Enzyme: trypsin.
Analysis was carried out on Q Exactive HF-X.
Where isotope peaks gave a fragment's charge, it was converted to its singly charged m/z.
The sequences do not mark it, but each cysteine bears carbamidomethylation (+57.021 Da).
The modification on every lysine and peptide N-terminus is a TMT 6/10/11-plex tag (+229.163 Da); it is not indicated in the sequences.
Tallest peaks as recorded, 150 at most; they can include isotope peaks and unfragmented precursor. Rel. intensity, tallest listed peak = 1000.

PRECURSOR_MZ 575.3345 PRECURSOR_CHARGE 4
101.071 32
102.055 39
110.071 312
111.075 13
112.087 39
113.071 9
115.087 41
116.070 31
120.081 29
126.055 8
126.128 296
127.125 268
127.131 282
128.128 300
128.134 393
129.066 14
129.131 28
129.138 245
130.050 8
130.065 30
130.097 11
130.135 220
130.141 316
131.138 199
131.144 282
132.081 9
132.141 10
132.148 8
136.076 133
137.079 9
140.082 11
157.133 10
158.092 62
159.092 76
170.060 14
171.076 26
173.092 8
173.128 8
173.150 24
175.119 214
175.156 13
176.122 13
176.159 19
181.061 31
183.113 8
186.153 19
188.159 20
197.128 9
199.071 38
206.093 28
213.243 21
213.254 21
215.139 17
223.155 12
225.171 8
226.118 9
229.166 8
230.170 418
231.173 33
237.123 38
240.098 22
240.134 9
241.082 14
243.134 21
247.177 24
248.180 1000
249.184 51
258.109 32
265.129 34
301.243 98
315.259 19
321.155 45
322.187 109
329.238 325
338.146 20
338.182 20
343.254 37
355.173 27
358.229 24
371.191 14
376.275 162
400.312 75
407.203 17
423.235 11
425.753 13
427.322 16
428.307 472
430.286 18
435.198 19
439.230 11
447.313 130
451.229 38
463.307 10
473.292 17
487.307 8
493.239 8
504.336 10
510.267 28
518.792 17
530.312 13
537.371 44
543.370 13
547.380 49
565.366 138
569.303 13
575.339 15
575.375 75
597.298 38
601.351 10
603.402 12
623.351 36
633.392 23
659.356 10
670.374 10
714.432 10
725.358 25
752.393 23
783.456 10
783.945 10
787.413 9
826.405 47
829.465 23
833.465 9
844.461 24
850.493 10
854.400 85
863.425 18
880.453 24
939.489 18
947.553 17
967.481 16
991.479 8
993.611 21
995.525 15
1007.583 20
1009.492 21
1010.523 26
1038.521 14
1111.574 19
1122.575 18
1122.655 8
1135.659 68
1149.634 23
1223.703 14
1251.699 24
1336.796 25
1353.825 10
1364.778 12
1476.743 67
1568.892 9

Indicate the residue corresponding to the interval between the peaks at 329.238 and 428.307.
The distance between the peaks is 99.069, which fits the residue mass of valine (V), 99.068.

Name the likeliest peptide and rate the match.
VVHLGDKEQSNWAK (0.99)

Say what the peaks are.
101.071 imm Q; 102.055 imm E; 110.071 imm H; 111.075 imm H M+1; 126.128 reporter ion; 127.125 reporter ion; 127.131 reporter ion; 128.128 reporter ion; 128.134 reporter ion; 129.131 reporter ion; 129.138 reporter ion; 130.135 reporter ion; 130.141 reporter ion; 131.138 reporter ion; 131.144 reporter ion; 132.141 reporter ion M+1; 132.148 reporter ion M+1; 159.092 imm W; 230.170 whole tag; 231.173 whole tag M+1; 301.243 a(1); 329.238 b(1); 376.275 y(1); 400.312 a(2); 425.753 b(6)++; 428.307 b(2); 430.286 y(2)-NH3; 447.313 y(2); 530.312 GDK internal; 537.371 a(3); 565.366 b(3); 575.339 prec++++; 633.392 y(3); 659.356 GDKE internal; 833.465 b(11)++; 850.493 b(6); 1336.796 b(8)

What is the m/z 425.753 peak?
The ion at m/z 425.753 is b(6)++, corresponding to the first 6 residues (VVHLGD), charge 2+.